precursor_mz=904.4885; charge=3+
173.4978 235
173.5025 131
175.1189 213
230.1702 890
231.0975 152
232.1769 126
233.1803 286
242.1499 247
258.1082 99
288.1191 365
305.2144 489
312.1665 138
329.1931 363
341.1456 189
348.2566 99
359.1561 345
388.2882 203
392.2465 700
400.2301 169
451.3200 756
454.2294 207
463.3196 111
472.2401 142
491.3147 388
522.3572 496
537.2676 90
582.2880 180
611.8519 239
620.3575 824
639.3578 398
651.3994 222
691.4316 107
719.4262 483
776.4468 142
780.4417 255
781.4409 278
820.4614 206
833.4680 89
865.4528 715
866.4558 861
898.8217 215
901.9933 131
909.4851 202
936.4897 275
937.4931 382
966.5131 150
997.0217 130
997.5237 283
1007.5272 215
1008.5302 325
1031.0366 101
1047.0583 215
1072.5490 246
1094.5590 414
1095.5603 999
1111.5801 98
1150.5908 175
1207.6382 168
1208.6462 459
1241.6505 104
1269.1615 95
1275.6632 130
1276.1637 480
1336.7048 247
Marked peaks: 1095.5603 = b15 2+ | 620.3575 = b3 | 451.3200 = y1 | 392.2465 = b1 | 522.3572 = y2 | 305.2144 = whole tag | 719.4262 = b4 | 491.3147 = b2 | 288.1191 = internal TEG | 997.5237 = y13 2+ isotope | 781.4409 = y8 2+ | 780.4417 = y4 | 1072.5490 = y6 | 651.3994 = y3 | 898.8217 = prec-NH3 3+ | 820.4614 = b11 2+ | 909.4851 = y5 | 1150.5908 = b9 | 966.5131 = b13 2+ | 776.4468 = b5 | 901.9933 = b12 2+ | 997.0217 = y13 2+ | 463.3196 = a2 | 691.4316 = a4 | 1031.0366 = b14 2+ | 833.4680 = b6
ID: (+304.21)-SVEVGGSTEGK(+304.21)YEEEAK(+304.21)
Probability: 99%
Mods: a TMTpro tag on the N-terminus, a TMTpro tag on K11 and a TMTpro tag on K17
Elemental formula: C99[13C]21H194N22[15N]6O41
Calculated mass: 2710.4483 Da
Share of listed intensity explained: 45%
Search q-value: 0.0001
Protein's organism: Rattus norvegicus

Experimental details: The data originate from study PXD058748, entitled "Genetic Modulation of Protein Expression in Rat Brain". Sample species: Rattus norvegicus. Conditions of this sample: material: whole brain. Digestion: trypsin. Instrument used: Orbitrap Fusion. Fragmentation used: HCD.